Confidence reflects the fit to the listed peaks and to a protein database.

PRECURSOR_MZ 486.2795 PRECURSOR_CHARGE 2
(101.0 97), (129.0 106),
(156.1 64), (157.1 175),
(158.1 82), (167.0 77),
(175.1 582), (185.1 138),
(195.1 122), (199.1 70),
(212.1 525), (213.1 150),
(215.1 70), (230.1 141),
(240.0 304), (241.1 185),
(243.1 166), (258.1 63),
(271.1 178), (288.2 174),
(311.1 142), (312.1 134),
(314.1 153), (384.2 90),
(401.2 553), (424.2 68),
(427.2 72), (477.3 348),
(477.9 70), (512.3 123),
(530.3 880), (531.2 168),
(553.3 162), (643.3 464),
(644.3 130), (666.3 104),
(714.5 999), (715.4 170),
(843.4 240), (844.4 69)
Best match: QEALELIR, 99%
Chemical formula: C42H74N12O14 | Calculated mass: 970.5447 Da | Mass error: -0.3 ppm | Bond coverage: 7 of 7 | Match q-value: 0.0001 | Residues whose order the peaks leave open: none
Identified fragments:
(101.0 97) "a1", (129.0 106) "unknown",
(156.1 64) "unknown", (157.1 175) "y1-H2O",
(158.1 82) "unknown", (167.0 77) "unknown",
(175.1 582) "y1", (185.1 138) "unknown",
(195.1 122) "unknown", (199.1 70) "unknown",
(212.1 525) "unknown", (213.1 150) "unknown",
(215.1 70) "unknown", (230.1 141) "a2",
(240.0 304) "b2-H2O", (241.1 185) "unknown",
(243.1 166) "unknown", (258.1 63) "b2",
(271.1 178) "y2-NH3", (288.2 174) "y2",
(311.1 142) "b3-H2O", (312.1 134) "unknown",
(314.1 153) "unknown", (384.2 90) "y3-NH3",
(401.2 553) "y3", (424.2 68) "b4-H2O",
(427.2 72) "unknown", (477.3 348) "p-H2O^2+",
(477.9 70) "unknown", (512.3 123) "y4-H2O",
(530.3 880) "y4", (531.2 168) "y4 13C",
(553.3 162) "b5-H2O", (643.3 464) "y5",
(644.3 130) "y5 13C", (666.3 104) "b6-H2O",
(714.5 999) "y6", (715.4 170) "y6 13C",
(843.4 240) "y7", (844.4 69) "y7 13C"

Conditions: Protease: trypsin. Fragmentation mode: HCD. Fragment masses are of low resolution, good to about 0.5 m/z.